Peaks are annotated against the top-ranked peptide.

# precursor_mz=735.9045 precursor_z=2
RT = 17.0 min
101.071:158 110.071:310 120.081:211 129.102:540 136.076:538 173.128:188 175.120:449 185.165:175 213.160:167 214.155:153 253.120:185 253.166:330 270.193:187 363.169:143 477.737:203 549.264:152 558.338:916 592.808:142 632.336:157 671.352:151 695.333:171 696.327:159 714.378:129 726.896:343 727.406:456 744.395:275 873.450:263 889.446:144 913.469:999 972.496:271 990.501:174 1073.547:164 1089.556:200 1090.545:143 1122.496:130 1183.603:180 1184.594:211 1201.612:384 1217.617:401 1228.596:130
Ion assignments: 913.47 = b(8); 558.34 = y(5); 727.41 = b(6); 175.12 = y(1); 1201.61 = y(11); 726.90 = precursor-H2O++; 253.17 = b(2)-NH3; 744.40 = y(7); 972.50 = y(9); 873.45 = y(8); 1184.59 = y(11)-NH3; 270.19 = b(2); 1183.60 = b(11); 1073.55 = y(10); 101.07 = immonium Q; 592.81 = y(11)-NH3++
Leading candidate: LRQTVEADVNGLR (confident)
Elemental formula: C61H107N21O21; Monoisotopic mass: 1469.7950 Da; Intensity explained: 53%; Bond coverage: 8 of 12; Protein match: Keratin, type I cytoskeletal 16 (KRT16, P08779); Protein positions: 212-224; Specificity: one end was not made by the enzyme; Stretches of unproven order: L1-R2, A7-D8, V9-G11

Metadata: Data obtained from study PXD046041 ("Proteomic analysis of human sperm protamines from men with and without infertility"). Taxon: Homo sapiens. The proteins were cleaved with trypsin. The mass spectrometer used for acquisition was Orbitrap Fusion Lumos.